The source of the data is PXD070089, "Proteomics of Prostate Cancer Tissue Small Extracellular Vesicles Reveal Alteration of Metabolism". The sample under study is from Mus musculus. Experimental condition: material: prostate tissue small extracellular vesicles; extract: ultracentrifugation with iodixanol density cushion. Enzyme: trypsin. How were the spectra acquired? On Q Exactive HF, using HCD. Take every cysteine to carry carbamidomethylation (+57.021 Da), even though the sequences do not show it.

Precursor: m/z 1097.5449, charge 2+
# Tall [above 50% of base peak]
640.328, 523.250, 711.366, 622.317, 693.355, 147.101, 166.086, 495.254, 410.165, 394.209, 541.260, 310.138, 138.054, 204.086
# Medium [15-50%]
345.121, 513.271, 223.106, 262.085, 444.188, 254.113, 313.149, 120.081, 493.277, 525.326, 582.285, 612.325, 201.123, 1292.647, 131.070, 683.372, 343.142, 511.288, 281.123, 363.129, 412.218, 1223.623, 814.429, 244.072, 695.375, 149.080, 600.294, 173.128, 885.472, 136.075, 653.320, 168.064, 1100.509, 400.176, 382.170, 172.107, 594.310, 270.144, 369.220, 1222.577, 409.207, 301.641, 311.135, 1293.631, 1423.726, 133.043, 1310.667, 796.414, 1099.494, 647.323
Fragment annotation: 120.08 [immonium F], 133.04 [immonium C(cam)], 166.09 [y1], 223.11 [y2], 310.14 [y3], 313.15 [int. PSQ], 409.21 [y4], 410.17 [b5-H2O], 523.25 [b6-H2O], 541.26 [b6], 600.29 [int. PSQSLS], 622.32 [b7-H2O], 640.33 [b7], 683.37 [a8], 693.36 [b8-H2O], 711.37 [b8], 1223.62 [b13], 1292.65 [b14-H2O], 1293.63 [b14-NH3], 1423.73 [b15]
Match: ESGPGLVAPSQSLSITCTVSGF, probability 0.90
Modifications: only the fixed ones
Formula: C94H152N24O34S
Mass error: +5.9 ppm
Termini: one end was not made by the enzyme
Order not fixed by the main ion series: E1-L6, P9-L13, S14-I15, T16-T18